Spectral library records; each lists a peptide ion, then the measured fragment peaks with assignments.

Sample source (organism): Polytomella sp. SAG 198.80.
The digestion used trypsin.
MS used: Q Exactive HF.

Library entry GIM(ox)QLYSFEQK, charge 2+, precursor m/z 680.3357
120.080 10 <imm F>
129.102 9 <y1-H2O>
147.112 8 <y1>
171.112 6 <b2>
175.118 7
201.122 6
213.159 8
219.148 6
234.143 9
258.144 9 <y2-NH3>
270.147 13
276.100 8
289.160 41
291.165 32
300.154 6
303.143 6
318.146 7 <b3>
331.138 10
374.203 8
386.207 9 <y3-H2O>
389.198 17
392.212 87
404.201 6
410.202 13
428.210 6
457.736 8 <y7^2>
479.223 6
491.285 31
497.240 10
499.231 6
514.273 11
515.249 11
527.291 7
533.255 10
551.282 11 <y4>
562.788 12
571.788 10
578.250 50
617.328 16
635.346 49
638.312 31 <y5>
643.340 17
661.350 87
697.272 28
701.376 17
704.344 24 <b6-H2O>
720.411 15
723.346 31
725.316 78
796.353 100
801.371 81 <y6>
810.383 24
817.431 48
822.396 24
843.395 22
857.950 28
895.418 26
914.458 90 <y7>
942.466 36
973.436 34
982.455 61
1025.486 51 <y8-NH3>
1042.517 37 <y8>
1144.576 66
How sure: 99%